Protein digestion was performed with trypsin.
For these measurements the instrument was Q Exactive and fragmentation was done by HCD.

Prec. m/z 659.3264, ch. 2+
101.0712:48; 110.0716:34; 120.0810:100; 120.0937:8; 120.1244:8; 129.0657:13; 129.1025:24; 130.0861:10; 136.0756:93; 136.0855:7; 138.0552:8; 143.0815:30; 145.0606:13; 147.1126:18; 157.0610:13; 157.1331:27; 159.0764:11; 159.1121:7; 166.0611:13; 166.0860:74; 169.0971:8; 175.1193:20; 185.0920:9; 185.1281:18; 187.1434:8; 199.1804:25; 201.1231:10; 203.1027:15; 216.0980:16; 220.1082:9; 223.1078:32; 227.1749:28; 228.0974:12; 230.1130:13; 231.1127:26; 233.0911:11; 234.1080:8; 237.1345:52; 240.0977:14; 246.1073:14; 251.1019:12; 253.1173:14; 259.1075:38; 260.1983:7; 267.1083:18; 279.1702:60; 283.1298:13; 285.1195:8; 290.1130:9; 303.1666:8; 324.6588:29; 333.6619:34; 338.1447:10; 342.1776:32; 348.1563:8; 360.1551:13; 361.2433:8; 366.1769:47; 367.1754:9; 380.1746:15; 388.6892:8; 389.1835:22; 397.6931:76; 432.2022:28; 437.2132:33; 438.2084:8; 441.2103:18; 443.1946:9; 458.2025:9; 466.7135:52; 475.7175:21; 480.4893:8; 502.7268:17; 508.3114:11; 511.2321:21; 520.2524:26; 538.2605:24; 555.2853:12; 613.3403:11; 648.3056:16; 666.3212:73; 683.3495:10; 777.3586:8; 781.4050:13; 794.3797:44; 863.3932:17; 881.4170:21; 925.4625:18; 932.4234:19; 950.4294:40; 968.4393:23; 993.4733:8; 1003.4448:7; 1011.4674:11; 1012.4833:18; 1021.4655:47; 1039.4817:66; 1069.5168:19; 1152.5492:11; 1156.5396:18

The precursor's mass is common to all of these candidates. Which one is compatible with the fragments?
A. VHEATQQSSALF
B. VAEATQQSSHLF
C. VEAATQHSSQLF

Answer A: VHEATQQSSALF. Ion types: b and y; matched: 14 for A, 5 for B and 5 for C.

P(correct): 99%
Assigned peaks: 120.0810 -> imm F, 397.6931 -> b7²⁺, 166.0860 -> y1, 666.3212 -> b6, 1039.4817 -> b10, 279.1702 -> y2, 237.1345 -> b2, 101.0712 -> imm Q, 1021.4655 -> b10-H2O, 366.1769 -> b3, 794.3797 -> b7, 950.4294 -> b9-H2O, 333.6619 -> b6²⁺, 110.0716 -> imm H, 437.2132 -> b4, 324.6588 -> b6-H2O²⁺, 432.2022 -> b8-H2O²⁺, 157.1331 -> int AL-CO, 538.2605 -> b5, 968.4393 -> b9, 389.1835 -> b7-NH3²⁺, 881.4170 -> b8, 475.7175 -> b9-H2O²⁺, 511.2321 -> b10-H2O²⁺, 267.1083 -> int HE, 185.1281 -> int AL, 441.2103 -> b8²⁺, 863.3932 -> b8-H2O, 216.0980 -> int QS, 648.3056 -> b6-H2O, 246.1073 -> int SSA, 230.1130 -> int TQ, 228.0974 -> int SSA-H2O, 159.0764 -> int SA, 338.1447 -> int HEA, 388.6892 -> b7-H2O²⁺, 777.3586 -> b7-NH3